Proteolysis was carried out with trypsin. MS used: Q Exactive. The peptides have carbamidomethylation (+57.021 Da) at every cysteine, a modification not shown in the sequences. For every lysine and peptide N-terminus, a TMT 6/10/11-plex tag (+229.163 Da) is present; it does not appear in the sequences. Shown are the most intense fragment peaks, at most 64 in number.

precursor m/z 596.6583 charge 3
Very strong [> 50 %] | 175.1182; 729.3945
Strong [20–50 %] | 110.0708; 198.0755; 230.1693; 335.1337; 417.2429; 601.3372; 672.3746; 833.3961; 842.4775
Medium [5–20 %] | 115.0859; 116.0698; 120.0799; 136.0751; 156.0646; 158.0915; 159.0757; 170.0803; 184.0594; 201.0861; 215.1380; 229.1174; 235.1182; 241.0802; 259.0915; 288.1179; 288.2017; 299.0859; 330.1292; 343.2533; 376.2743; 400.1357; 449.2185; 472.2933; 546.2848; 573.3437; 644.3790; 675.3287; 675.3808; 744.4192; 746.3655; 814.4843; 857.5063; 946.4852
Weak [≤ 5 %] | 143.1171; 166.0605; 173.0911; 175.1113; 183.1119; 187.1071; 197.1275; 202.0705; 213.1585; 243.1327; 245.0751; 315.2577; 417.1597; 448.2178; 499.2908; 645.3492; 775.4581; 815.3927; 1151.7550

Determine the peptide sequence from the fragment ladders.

The 3+ precursor ion, m/z 596.6583, has neutral mass 1786.953 Da.

y-ion series, C-terminus onward, starting at 19.018 (water plus a proton):
y1 175.1182: +156.1004 = R
y3 417.2429: +242.1247 = possibly E + L/I
y4 546.2848: +129.0419 = E
y5 675.3287: +129.0439 = E
y6 746.3655: +71.0368 = A
y7 833.3961: +87.0306 = S
y8 946.4852: +113.0891 = L/I
Subtract the last y ion from the whole peptide (MH+): 841.48 = an unresolved gap

Series: b; read from: N-terminus; start: a proton (1.007):
b1 343.2533: +342.2460 = L/I with the terminal +229.16
b2 472.2933: +129.0400 = tentatively E
b3 601.3372: +129.0439 = E
b4 672.3746: +71.0374 = A
b5 729.3945: +57.0199 = G
b6 842.4775: +113.0830 = L/I

Partial sequence: L(129.0400 Da)EAGLLSAEE(242.1247 Da)R. Any L could be I.

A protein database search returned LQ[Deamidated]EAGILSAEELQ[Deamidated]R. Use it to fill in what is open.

Q[Deamidated] weighs 129.043, for the gap of 129.0400.
LQ[Deamidated] weighs 242.127, for the gap of 242.1247.
Calculated mass 1786.952 Da; observed 1786.953 Da.

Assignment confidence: 99%
Peak labels: 175.1182 y1, 417.2429 y3, 546.2848 y4, 675.3287 y5, 746.3655 y6, 833.3961 y7, 946.4852 y8, 343.2533 b1, 472.2933 b2, 601.3372 b3, 672.3746 b4, 729.3945 b5, 842.4775 b6, 158.0915 y1-NH3, 815.3927 y7-H2O, 315.2577 a1, 573.3437 a3, 644.3790 a4, 814.4843 a6, 159.0757 internal SA, 173.0911 internal EA-CO, 201.0861 internal EA, 215.1380 internal EL-CO, 241.0802 internal Q[Deamidated]E-H2O, 243.1327 internal EL, 259.0915 internal Q[Deamidated]E, 288.1179 internal SAE, 330.1292 internal Q[Deamidated]EA, 417.1597 internal SAEE, 230.1693 tag ion